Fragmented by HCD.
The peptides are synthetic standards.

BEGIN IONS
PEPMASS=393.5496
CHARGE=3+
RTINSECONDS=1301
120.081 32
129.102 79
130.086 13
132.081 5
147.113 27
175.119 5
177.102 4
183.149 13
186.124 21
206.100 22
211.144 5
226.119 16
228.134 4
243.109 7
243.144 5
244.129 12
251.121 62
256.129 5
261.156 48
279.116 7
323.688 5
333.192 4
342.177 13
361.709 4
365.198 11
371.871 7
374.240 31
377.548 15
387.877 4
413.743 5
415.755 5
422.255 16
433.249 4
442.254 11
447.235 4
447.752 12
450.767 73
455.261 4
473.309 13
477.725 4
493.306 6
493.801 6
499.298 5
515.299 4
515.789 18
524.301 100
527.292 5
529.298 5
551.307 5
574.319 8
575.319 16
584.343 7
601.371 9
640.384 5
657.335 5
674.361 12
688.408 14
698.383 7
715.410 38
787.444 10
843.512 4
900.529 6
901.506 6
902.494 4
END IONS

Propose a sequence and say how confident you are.
MFGKNQVINK
Reliability: 0.99

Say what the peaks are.
147.113 is y1, 261.156 is y2, 374.240 is y3, 473.309 is y4, 601.371 is y5, 715.410 is y6, 843.512 is y7, 422.255 is y7^2, 900.529 is y8, 450.767 is y8^2, 524.301 is y9^2, 279.116 is b2, 129.102 is y1-H2O, 130.086 is y1-NH3, 243.144 is y2-H2O, 244.129 is y2-NH3, 584.343 is y5-NH3, 698.383 is y6-NH3, 413.743 is y7-NH3^2, 442.254 is y8-NH3^2, 515.789 is y9-NH3^2, 251.121 is a2, 387.877 is prec-NH3^3, 186.124 is internal GK, 228.134 is internal QV, 243.109 is internal NQ, 333.192 is internal FGK, 342.177 is internal NQV, 447.235 is internal FGKN, 455.261 is internal NQVI, 120.081 is Imm-F